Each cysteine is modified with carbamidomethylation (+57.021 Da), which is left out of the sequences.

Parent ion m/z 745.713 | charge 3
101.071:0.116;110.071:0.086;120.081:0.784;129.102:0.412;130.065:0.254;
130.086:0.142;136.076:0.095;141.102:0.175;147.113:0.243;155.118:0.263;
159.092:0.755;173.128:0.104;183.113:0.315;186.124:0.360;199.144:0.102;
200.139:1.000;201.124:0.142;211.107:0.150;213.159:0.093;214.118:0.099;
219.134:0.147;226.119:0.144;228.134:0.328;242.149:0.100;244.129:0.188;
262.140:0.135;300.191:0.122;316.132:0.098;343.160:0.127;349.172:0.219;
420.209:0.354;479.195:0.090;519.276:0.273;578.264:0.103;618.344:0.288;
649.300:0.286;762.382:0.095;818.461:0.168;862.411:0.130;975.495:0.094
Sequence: NLDVDKLNGDWFSIVVASDK
Chance of being right: 90%
Alternative assignments: -
Modifications: none; Formula: C100H155N25O33; Matched intensity: 70%; Backbone bonds with an ion: 9 of 19; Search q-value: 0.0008; Specificity: one end was not made by the enzyme
Peak assignments:
101.071:0.116 <unassigned>;110.071:0.086 <unassigned>;120.081:0.784 <immonium F>;129.102:0.412 <y1-H2O>;130.065:0.254 <unassigned>;
130.086:0.142 <y1-NH3>;136.076:0.095 <unassigned>;141.102:0.175 <unassigned>;147.113:0.243 <y1>;155.118:0.263 <unassigned>;
159.092:0.755 <immonium W>;173.128:0.104 <internal SI-CO>;183.113:0.315 <internal SI-H2O>;186.124:0.360 <unassigned>;199.144:0.102 <internal VV>;
200.139:1.000 <a2>;201.124:0.142 <internal SI>;211.107:0.150 <b2-NH3>;213.159:0.093 <internal IV>;214.118:0.099 <unassigned>;
219.134:0.147 <unassigned>;226.119:0.144 <unassigned>;228.134:0.328 <b2>;242.149:0.100 <unassigned>;244.129:0.188 <y2-H2O>;
262.140:0.135 <y2>;300.191:0.122 <internal SIV>;316.132:0.098 <unassigned>;343.160:0.127 <b3>;349.172:0.219 <y3>;
420.209:0.354 <y4>;479.195:0.090 <unassigned>;519.276:0.273 <y5>;578.264:0.103 <unassigned>;618.344:0.288 <y6>;
649.300:0.286 <unassigned>;762.382:0.095 <unassigned>;818.461:0.168 <y8>;862.411:0.130 <unassigned>;975.495:0.094 <unassigned>

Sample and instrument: Taxonomy: Rattus norvegicus. The sample: method: nanoLC-MS/MS, data-dependent acquisition, label-free. The enzyme used for digestion was trypsin.